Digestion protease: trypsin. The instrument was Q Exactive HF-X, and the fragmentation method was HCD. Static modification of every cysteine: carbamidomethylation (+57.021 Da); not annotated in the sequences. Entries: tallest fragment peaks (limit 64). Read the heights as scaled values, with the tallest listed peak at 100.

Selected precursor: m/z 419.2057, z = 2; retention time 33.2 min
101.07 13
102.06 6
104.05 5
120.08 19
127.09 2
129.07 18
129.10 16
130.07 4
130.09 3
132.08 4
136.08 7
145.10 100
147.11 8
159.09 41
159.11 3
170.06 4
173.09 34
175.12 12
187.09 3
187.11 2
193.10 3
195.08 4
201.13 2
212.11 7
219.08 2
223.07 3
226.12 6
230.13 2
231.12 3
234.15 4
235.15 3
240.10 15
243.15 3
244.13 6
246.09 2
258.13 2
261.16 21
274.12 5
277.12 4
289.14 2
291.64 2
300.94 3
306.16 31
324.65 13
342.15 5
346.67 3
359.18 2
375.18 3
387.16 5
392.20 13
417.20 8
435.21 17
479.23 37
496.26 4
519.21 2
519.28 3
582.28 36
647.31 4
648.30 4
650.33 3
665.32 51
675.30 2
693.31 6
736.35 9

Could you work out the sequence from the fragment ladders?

The precursor ion (m/z 419.2057, charge 2+) has a neutral mass of 836.397 Da.

y ladder from the C-terminus, baseline water + proton = 19.018:
y1 147.11: +128.09 = K
y2 261.16: +114.05 = N
y3 392.20: +131.04 = M
y4 479.23: +87.03 = S
y5 665.32: +186.09 = W
y6 736.35: +71.03 = A
Whole peptide (MH+) minus the last y ion: 101.05 = T

b ladder as read from the N-terminus, with a proton (1.007) as the base:
b2 173.09: +172.08 = a gap that may be A + T (this step gives no order)
b3 359.18: +186.09 = W

Assigned peptide TAWSMNK, theoretical mass 836.385 Da.

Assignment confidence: 99%
Annotation: y1 147.11; y2 261.16; y3 392.20; y4 479.23; y5 665.32; y6 736.35; b2 173.09; b3 359.18; y1-H2O 129.10; y1-NH3 130.09; y2-H2O 243.15; y2-NH3 244.13; y3-NH3 375.18; y4-H2O^2 231.12; y5-H2O 647.31; y5-NH3 648.30; y5-NH3^2 324.65; a2 145.10; SM internal 219.08; AW-CO internal 230.13; MN internal 246.09; AW internal 258.13; WS internal 274.12; WSMN internal 519.21; imm(M) 104.05; imm(W) 159.09